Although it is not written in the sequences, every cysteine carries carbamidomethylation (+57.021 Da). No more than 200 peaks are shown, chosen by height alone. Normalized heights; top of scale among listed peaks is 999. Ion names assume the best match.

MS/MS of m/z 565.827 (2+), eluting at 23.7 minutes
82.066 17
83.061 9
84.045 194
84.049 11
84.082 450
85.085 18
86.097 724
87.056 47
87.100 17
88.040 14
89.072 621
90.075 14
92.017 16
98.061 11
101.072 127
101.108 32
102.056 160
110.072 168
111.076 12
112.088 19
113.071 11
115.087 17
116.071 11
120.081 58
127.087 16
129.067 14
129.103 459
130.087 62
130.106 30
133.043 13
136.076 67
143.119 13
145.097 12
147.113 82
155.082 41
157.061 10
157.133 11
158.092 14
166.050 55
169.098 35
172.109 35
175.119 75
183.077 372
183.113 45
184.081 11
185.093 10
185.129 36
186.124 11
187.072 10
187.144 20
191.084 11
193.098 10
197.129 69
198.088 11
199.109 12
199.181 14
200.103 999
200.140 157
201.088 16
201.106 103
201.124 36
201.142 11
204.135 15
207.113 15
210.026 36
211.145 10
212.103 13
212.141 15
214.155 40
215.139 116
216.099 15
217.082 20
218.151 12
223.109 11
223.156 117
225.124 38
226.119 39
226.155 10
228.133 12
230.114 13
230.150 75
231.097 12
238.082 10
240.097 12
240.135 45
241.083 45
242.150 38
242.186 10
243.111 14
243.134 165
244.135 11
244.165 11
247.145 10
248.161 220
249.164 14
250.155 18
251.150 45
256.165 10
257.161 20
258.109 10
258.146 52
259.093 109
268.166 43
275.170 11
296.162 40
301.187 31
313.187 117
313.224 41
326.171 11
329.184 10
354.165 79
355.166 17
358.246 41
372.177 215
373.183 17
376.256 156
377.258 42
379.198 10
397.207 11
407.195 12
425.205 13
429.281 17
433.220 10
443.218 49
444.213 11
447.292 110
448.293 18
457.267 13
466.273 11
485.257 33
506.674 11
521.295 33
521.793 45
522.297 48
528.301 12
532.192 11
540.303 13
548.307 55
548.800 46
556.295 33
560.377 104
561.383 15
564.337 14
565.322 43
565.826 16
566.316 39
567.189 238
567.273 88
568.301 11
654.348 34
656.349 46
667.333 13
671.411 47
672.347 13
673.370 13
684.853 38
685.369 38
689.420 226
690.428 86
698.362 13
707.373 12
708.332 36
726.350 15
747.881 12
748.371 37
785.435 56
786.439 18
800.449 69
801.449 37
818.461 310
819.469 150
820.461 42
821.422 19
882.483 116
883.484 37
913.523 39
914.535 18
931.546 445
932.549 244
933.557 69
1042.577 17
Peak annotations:
* 147.113 = y1
* 248.161 = y2
* 376.256 = y3
* 447.292 = y4
* 560.377 = y5
* 689.420 = y6
* 818.461 = y7
* 931.546 = y8
* 466.273 = y8++
* 200.103 = b2
* 313.187 = b3
* 129.103 = y1-H2O
* 130.087 = y1-NH3
* 230.150 = y2-H2O
* 358.246 = y3-H2O
* 429.281 = y4-H2O
* 671.411 = y6-H2O
* 800.449 = y7-H2O
* 457.267 = y8-H2O++
* 1042.577 = y9-NH3
* 521.295 = y9-H2O++
* 521.793 = y9-NH3++
* 183.077 = b2-NH3
* 296.162 = b3-NH3
* 425.205 = b4-NH3
* 667.333 = b6-NH3
* 172.109 = a2
* 565.826 = p++
* 157.133 = internal IA-CO
* 185.129 = internal IA
* 200.140 = internal AK
* 214.155 = internal QL-CO
* 215.139 = internal LE-CO
* 225.124 = internal LE-H2O
* 231.097 = internal EE-CO
* 241.083 = internal EE-H2O
* 242.150 = internal QL
* 243.134 = internal LE
* 259.093 = internal EE
* 301.187 = internal AKT
* 313.224 = internal IAK
* 354.165 = internal LEE-H2O
* 372.177 = internal LEE
* 84.045 = E-H2O immonium
* 84.082 = K-NH3 immonium
* 86.097 = L/I immonium
* 101.072 = Q immonium
* 101.108 = K immonium
* 102.056 = E immonium
* 85.085 = K-NH3 immonium 13C
* 87.100 = L/I immonium 13C
* 130.106 = y1-H2O 13C
* 184.081 = b2-NH3 13C
* 201.106 = b2 13C
* 244.135 = internal LE 13C
* 249.164 = y2 13C
* 355.166 = internal LEE-H2O 13C
* 373.183 = internal LEE 13C
* 377.258 = y3 13C
* 448.293 = y4 13C
* 522.297 = y9-NH3++ 13C
* 561.383 = y5 13C
* 690.428 = y6 13C
* 801.449 = y7-H2O 13C
* 819.469 = y7 13C
* 932.549 = y8 13C
* 933.557 = y8 13C2
Assignment: AQLEEIAKTK
Certainty: confident
Modified residues: none
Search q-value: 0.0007
Order not shown by the fragments: A1-Q2

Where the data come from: enzyme=trypsin. Fragmentation by HCD; spectra measured on Q Exactive HF.